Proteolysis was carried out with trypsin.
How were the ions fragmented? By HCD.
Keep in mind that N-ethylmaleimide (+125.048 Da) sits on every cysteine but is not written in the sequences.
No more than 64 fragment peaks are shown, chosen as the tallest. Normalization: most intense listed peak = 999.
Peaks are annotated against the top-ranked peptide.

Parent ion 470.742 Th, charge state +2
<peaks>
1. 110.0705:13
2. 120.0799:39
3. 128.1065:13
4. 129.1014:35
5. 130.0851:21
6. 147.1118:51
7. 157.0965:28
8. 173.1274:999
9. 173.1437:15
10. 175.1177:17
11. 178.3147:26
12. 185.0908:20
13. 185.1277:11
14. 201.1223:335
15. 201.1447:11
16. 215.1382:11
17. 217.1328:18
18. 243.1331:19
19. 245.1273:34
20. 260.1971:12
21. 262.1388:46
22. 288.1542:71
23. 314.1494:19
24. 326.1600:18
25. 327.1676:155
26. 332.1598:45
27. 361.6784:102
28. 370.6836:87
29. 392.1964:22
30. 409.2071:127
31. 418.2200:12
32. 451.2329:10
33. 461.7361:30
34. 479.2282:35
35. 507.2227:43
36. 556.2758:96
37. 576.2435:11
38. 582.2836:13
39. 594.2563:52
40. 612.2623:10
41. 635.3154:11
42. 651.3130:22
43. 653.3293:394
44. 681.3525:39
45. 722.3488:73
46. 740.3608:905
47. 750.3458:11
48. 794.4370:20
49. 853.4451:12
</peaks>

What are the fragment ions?
y1 = 147.11, y2 = 262.14, y3 = 409.21, y4 = 556.28, y5 = 653.33, y5^2+ = 327.17, y6 = 740.36, y6^2+ = 370.68, y7 = 853.45, b2 = 201.12, b3 = 288.15, y1-H2O = 129.10, y1-NH3 = 130.09, y5-H2O = 635.32, y6-H2O = 722.35, y6-H2O^2+ = 361.68, y7-H2O^2+ = 418.22, a2 = 173.13, prec-H2O^2+ = 461.74, SP-CO internal = 157.10, SP internal = 185.09, PF-CO internal = 217.13, PF internal = 245.13, SPF-H2O internal = 314.15, SPF internal = 332.16, PFF internal = 392.20, SPFF internal = 479.23, PFFD internal = 507.22, imm(F) = 120.08

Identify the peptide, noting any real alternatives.
SLSPFFDK - 0.99

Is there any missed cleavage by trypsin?
No, none.

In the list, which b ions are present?
b2 and b3.